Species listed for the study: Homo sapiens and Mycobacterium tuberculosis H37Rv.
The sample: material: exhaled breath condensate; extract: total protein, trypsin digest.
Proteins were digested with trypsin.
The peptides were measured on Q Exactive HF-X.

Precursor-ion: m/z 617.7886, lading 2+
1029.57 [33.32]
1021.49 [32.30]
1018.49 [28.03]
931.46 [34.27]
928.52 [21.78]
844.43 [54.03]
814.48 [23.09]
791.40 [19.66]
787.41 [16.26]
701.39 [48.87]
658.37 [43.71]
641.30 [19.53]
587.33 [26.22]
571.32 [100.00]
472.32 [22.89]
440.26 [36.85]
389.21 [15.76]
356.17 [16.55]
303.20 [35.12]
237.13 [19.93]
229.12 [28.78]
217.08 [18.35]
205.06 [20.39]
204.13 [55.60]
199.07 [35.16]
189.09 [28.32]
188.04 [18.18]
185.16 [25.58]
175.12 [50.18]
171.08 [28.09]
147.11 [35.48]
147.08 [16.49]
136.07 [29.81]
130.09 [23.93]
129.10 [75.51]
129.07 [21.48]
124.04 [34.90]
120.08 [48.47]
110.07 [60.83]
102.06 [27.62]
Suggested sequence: ESSSGEAFHVGK (confidence 99%)
Elemental formula: C52H79N15O20; Calculated mass: 1233.5626 Da; Mass error: +0.1 ppm; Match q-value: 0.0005; Protein: Alpha-2-HS-glycoprotein (AHSG, P12763); Observed mass: 1233.563 Da
Peak assignments: 147.11 y1, 204.13 y2, 303.20 y3, 440.26 y4, 587.33 y5, 658.37 y6, 787.41 y7, 844.43 y8, 931.46 y9, 1018.49 y10, 217.08 b2, 129.10 y1-18, 130.09 y1-17, 199.07 b2-18, 102.06 a1, 189.09 a2, 237.13 internal HV, 356.17 internal AFH, 110.07 imm(H), 120.08 imm(F)